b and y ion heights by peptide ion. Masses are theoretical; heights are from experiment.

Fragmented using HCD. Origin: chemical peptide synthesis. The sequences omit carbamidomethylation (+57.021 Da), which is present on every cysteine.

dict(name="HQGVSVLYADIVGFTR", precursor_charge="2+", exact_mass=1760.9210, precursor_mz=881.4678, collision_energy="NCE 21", MZ=[175.119, 266.125, 422.215, 480.257, 608.315, 692.409, 721.399, 807.436, 812.938, 878.473, 884.462, 1041.536, 1070.526, 1154.620, 1253.689, 1340.721, 1496.811], h=[6, 100, 50, 11, 24, 31, 33, 7, 75, 35, 21, 44, 33, 36, 7, 33, 58], label=["y1", "b2", "b4", "y4", "b6", "y6", "b7", "y7", "y15++", "y8", "b8", "y9", "b10", "y10", "y11", "y12", "y14"])

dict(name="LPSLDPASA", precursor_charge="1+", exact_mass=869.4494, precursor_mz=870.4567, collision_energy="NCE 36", MZ=[177.087, 211.144, 248.124, 298.176, 345.177, 411.260, 460.204, 526.287, 623.340, 694.377, 757.373, 781.409], h=[19, 49, 12, 100, 85, 11, 10, 72, 2, 4, 8, 1], label=["y2", "b2", "y3", "b3", "y4", "b4", "y5", "b5", "b6", "b7", "y8", "b8"])

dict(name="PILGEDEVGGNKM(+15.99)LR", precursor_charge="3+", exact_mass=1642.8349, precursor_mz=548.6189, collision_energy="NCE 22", MZ=[175.119, 211.144, 324.228, 381.250, 396.213, 445.747, 510.269, 567.782, 625.319, 632.304, 660.814, 717.356, 754.362, 773.898, 791.419], h=[1, 29, 7, 1, 1, 4, 3, 3, 1, 3, 29, 100, 2, 11, 2], label=["y1", "b2", "b3", "b4", "y7++", "y8++", "y9++", "y10++", "b6", "y11++", "y12++", "y13++", "b7", "y14++", "y7"])